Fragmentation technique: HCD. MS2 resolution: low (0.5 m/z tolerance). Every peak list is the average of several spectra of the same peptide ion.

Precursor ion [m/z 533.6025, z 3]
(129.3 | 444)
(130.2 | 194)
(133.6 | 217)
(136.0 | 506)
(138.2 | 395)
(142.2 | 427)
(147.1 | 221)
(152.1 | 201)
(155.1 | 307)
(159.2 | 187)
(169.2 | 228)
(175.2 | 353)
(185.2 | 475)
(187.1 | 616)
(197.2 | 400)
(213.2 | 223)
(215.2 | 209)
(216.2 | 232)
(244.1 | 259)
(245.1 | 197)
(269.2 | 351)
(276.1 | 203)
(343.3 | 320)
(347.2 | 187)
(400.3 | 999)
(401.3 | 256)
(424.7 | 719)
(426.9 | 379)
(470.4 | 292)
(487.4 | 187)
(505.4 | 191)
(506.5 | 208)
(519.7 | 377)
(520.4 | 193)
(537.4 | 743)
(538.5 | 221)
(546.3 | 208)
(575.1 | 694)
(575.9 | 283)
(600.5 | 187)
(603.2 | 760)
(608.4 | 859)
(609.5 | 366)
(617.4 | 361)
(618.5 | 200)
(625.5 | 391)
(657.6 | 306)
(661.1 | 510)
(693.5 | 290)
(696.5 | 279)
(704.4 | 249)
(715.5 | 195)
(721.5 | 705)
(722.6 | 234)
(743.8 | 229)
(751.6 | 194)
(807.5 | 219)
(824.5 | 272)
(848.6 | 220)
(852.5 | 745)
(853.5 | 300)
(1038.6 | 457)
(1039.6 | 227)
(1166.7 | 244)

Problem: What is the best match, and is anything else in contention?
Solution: LTAM(+15.99)QWMLAHGPAR (99%)

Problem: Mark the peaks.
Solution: 159.2 (Imm-W); 175.2 (y1); 187.1 (a2); 215.2 (b2); 343.3 (y3); 347.2 (y9³⁺); 400.3 (y4); 401.3 (y4+i); 426.9 (y8²⁺); 487.4 (b8-H2O²⁺); 519.7 (y9²⁺); 537.4 (y5); 538.5 (y5+i); 600.5 (b10²⁺); 608.4 (y6); 609.5 (y6+i); 657.6 (y11²⁺); 721.5 (y7); 722.6 (y7+i); 743.8 (y13²⁺); 852.5 (y8); 853.5 (y8+i); 1038.6 (y9); 1039.6 (y9+i); 1166.7 (y10)

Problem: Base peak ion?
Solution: m/z 400.3 is assigned as y4, that is, the last 4 residues (GPAR), charge 1+.